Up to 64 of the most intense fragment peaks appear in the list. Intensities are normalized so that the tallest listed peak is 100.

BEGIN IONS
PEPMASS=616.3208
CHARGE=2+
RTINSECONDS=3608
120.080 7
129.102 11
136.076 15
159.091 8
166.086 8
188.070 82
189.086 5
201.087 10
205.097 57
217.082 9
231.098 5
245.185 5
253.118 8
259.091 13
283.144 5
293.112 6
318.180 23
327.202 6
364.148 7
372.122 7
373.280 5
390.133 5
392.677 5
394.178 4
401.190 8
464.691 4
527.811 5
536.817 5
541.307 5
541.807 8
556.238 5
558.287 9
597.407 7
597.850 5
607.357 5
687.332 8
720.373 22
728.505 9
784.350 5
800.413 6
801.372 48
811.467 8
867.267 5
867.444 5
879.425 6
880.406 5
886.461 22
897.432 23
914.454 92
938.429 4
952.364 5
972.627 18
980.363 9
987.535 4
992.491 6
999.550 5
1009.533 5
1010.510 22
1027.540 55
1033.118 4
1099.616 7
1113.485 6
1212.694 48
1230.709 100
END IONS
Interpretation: SENKVENLLW (confidence 0.99)
Elemental formula: C55H86N14O18 | Monoisotopic mass: 1230.6245 Da | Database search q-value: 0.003 | Protein: Replication factor C subunit 1 (RFC1, P35251) | Species: Homo sapiens | Precursor neutral mass: 1230.627 Da | Stretches of unproven order: S1-E2, N3-V5
Ion assignments: imm(W) = 159.091, a2 = 189.086, y1 = 205.097, b2 = 217.082, y2 = 318.180, b7-NH3++ = 392.677, b7++ = 401.190, b5 = 558.287, b6 = 687.332, b7-NH3 = 784.350, b7 = 801.372, a8 = 886.461, b8-NH3 = 897.432, b8 = 914.454, a9 = 999.550, b9-H2O = 1009.533, b9-NH3 = 1010.510, b9 = 1027.540
Probable co-eluting peptide: EEMLNLKKLL (2+, m/z 615.86): y2 = 245.185, b2 = 259.091, y3 = 373.280, b3 = 390.133, y6 = 728.505, y8 = 972.627, b9 = 1099.616

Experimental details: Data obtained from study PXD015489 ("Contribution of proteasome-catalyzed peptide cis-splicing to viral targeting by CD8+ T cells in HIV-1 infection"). Derived from Homo sapiens. The study asks whether proteasome-catalyzed peptide cis-splicing generates HLA class I-bound HIV-1 epitopes on infected cells. HLA-I peptides were immunoprecipitated from HIV-1-infected and uninfected human cell lines (C8166 T cells and CD4.221 single HLA allele transfectants) and sequenced de novo by LC-MS/MS to find spliced viral peptides. Experimental condition: strain: C8166; material: T cell line cells; treatment: HIV-1 IIIB infection; extract: HLA class I-bound peptides (W6/32 immunoprecipitation). Digestion enzyme: none used. The experiment used Orbitrap Fusion Lumos as its mass spectrometer.